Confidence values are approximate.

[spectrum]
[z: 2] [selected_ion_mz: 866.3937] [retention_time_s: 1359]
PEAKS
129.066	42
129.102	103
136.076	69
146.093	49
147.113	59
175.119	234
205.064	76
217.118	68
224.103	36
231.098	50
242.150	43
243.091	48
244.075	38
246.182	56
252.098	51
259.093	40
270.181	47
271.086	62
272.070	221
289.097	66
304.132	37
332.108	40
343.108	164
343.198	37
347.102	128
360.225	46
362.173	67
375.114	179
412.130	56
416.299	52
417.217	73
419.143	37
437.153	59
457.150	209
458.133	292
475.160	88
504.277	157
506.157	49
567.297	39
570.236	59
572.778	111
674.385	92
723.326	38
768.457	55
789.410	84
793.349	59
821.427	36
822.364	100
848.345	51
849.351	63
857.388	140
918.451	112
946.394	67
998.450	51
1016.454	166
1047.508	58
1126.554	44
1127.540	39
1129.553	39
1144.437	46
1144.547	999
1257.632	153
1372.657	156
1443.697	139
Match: QC[+57.0215]ADLPEEDEELRK - 99%
Modifications: carbamidomethylation on C2
Elemental formula: C70H114N20O29S
Explained intensity: 58%
Backbone bonds with an ion: 9 of 13
From protein: Vacuolar protein sorting-associated protein 18 homolog (VPS18, Q9P253)
Residues: 740-753
Organism: Homo sapiens
Order not fixed by the main ion series: Q1-C2, P6-E7, L12-R13
Peaks accounted for: y9 (1144.547); b4-17 (458.133); b2-17 (272.070); b4-18 (457.150); b3-17 (343.108); y11 (1372.657); y10 (1257.632); precursor-18(2+) (857.388); y12 (1443.697); int C[+57.0215]AD (347.102); y7 (918.451); y9(2+) (572.778); y1-18 (129.102); y5 (674.385); b4 (475.160); y6 (789.410); b2 (289.097); b2-18 (271.086); y1 (147.113); b13(2+) (793.349); b5-18 (570.236); y3 (416.299); int EE-28 (231.098); int EE (259.093)

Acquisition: Organism of origin: Homo sapiens. Sample details: clinical group: histologically normal; time: adult; material: monocytes; extract: basic reversed-phase peptide fractionation; method: basic reversed-phase fractionation, LTQ Orbitrap Elite; fraction: 02. The peptides result from digestion with trypsin. Fragmentation = HCD.